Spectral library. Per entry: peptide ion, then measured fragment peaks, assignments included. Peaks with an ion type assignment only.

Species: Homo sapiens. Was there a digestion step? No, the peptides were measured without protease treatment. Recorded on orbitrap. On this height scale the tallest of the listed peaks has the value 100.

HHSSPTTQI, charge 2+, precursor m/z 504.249
730.326 ... 100 (b7-H2O)
70.066 ... 90 (immonium P)
86.097 ... 82 (immonium L/I)
629.279 ... 65 (b6-H2O)
110.072 ... 54 (immonium H)
275.125 ... 47 (b2)
647.291 ... 42 (b6)
243.134 ... 42 (y2-NH3)
242.150 ... 35 (y2-H2O)
449.189 ... 34 (b4)
74.061 ... 29 (immonium T)
84.045 ... 26 (immonium Q-NH3)
858.380 ... 25 (b8-H2O)
431.177 ... 19 (b4-H2O)
132.102 ... 19 (y1)
225.098 ... 16 (b4++)
260.160 ... 15 (y2)
876.392 ... 13 (b8)
748.336 ... 13 (b7)
344.181 ... 10 (y3-NH3)
300.156 ... 8 (PTT internal)
362.156 ... 6 (b3)
ID confidence: confident

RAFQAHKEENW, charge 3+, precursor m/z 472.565
159.092 ... 100 (immonium W)
1097.546 ... 83 (b9)
711.367 ... 74 (b6)
839.457 ... 51 (b7)
205.097 ... 43 (y1)
1194.556 ... 38 (b10-NH3)
968.504 ... 34 (b8)
120.081 ... 33 (immonium F)
950.493 ... 27 (b8-H2O)
574.309 ... 26 (b5)
546.314 ... 22 (a5)
102.055 ... 20 (immonium E)
466.889 ... 19 (precursor-NH3+++)
503.272 ... 19 (b4)
683.372 ... 12 (a6)
375.215 ... 7 (b3)
ID confidence: confident

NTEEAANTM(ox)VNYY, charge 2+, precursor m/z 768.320
136.076 ... 100 (immonium Y)
345.144 ... 50 (b3)
216.098 ... 46 (b2)
250.119 ... 33 (NY-CO internal)
182.081 ... 20 (y1)
188.103 ... 20 (a2)
278.113 ... 18 (NY internal)
960.372 ... 18 (b9-H2O)
598.248 ... 15 (b6-H2O)
474.183 ... 13 (b4)
545.222 ... 12 (b5)
616.256 ... 12 (b6)
462.202 ... 12 (NTM(ox)V internal)
961.361 ... 11 (b9-NH3)
327.130 ... 11 (b3-H2O)
831.346 ... 10 (b8)
599.233 ... 10 (b6-NH3)
214.119 ... 9 (VN internal)
219.116 ... 9 (M(ox)V-CO internal)
527.211 ... 9 (b5-H2O)
456.172 ... 8 (b4-H2O)
198.087 ... 8 (b2-H2O)
330.129 ... 7 (EEA internal)
363.133 ... 7 (NTM(ox) internal)
361.155 ... 7 (M(ox)VN internal)
813.335 ... 7 (b8-H2O)
978.383 ... 7 (b9)
328.116 ... 6 (b3-NH3)
1059.445 ... 6 (b10-H2O)
259.093 ... 6 (EE internal)
1060.424 ... 5 (b10-NH3)
1191.485 ... 5 (b11)
143.082 ... 5 (AA internal)
199.072 ... 5 (b2-NH3)
231.098 ... 5 (TE internal)
528.195 ... 5 (b5-NH3)
459.186 ... 5 (y3)
442.161 ... 4 (y3-NH3)
377.182 ... 4 (VNY internal)
1174.464 ... 4 (b11-NH3)
249.090 ... 4 (TM(ox) internal)
241.082 ... 4 (EE-H2O internal)
814.326 ... 4 (b8-NH3)
1173.477 ... 3 (b11-H2O)
457.156 ... 3 (b4-NH3)
434.171 ... 3 (ANTM(ox) internal)
247.111 ... 3 (M(ox)V internal)
360.140 ... 3 (TEE internal)
312.119 ... 3 (EEA-H2O internal)
713.273 ... 3 (b7-NH3)
287.135 ... 3 (ANT internal)
730.300 ... 3 (b7)
257.124 ... 2 (AAN internal)
ID confidence: confident